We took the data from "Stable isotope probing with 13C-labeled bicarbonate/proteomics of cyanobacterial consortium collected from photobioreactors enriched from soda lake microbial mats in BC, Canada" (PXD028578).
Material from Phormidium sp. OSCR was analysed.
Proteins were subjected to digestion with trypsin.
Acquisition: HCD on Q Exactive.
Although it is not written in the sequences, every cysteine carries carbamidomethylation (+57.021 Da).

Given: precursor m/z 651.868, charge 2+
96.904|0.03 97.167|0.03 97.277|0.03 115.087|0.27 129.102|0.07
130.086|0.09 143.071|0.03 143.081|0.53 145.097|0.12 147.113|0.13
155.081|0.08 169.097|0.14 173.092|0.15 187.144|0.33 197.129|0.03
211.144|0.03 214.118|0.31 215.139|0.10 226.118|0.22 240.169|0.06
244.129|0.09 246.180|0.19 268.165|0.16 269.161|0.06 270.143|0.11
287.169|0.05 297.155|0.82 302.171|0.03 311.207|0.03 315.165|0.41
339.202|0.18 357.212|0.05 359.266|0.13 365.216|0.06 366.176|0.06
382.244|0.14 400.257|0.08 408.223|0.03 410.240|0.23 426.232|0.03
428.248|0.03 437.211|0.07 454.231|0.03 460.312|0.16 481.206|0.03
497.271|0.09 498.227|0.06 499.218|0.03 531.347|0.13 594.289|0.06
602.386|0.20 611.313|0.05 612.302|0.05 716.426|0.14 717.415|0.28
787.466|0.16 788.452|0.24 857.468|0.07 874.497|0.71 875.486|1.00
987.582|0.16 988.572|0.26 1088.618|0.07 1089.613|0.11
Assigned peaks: 115.087 = a2 | 129.102 = y1-H2O | 130.086 = y1-NH3 | 143.081 = b2 | 145.097 = AT-CO internal | 147.113 = y1 | 155.081 = AT-H2O internal | 173.092 = AT internal | 187.144 = TI-CO internal | 197.129 = TI-H2O internal | 214.118 = b3 | 215.139 = TI internal | 226.118 = AAT-H2O internal | 244.129 = AAT internal | 246.180 = y2 | 287.169 = a4 | 297.155 = b4-H2O | 302.171 = TIS internal | 315.165 = b4 | 357.212 = AATI internal | 359.266 = y3 | 400.257 = a5 | 410.240 = b5-H2O | 428.248 = b5 | 460.312 = y4 | 497.271 = b6-H2O | 531.347 = y5 | 602.386 = y6 | 717.415 = y7 | 788.452 = y8 | 857.468 = y9-H2O | 875.486 = y9 | 988.572 = y10 | 1089.613 = y11
Matches:
  AAATISAN[Deamidated]AATIVK, probability 0.98
Modifications: deamidation on N8
Calculated mass: 1301.7191 Da
Share of listed intensity explained: 71%
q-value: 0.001
Measured neutral mass: 1301.721 Da